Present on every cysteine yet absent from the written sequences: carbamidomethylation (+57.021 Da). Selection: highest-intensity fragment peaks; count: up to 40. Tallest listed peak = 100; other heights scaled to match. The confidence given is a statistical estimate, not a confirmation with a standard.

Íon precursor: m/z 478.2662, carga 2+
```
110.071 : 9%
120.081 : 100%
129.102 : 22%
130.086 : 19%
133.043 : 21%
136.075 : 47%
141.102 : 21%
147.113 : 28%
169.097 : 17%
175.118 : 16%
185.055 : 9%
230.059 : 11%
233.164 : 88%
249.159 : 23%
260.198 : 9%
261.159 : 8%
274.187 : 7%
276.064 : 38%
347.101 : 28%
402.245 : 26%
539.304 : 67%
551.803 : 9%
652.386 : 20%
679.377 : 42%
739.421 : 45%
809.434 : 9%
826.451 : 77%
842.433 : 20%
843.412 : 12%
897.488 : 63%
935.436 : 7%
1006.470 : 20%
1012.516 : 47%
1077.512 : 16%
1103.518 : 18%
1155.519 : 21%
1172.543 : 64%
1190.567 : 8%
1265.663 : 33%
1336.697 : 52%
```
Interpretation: LYYQQLK
Estimated confidence: probable, 95%
Alternatives: none
PTMs: none; Share of listed intensity explained: 18%; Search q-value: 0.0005; Observed mass: 954.518 Da; Order not fixed by the main ion series: Y3-Q5
Matched peaks: 136.075 -> imm Y | 679.377 -> y5 | 147.113 -> y1 | 249.159 -> a2 | 129.102 -> y1-18 | 842.433 -> y6 | 130.086 -> y1-17 | 809.434 -> b6 | 260.198 -> y2

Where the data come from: enzyme=trypsin. Instrument used: Orbitrap Fusion Lumos.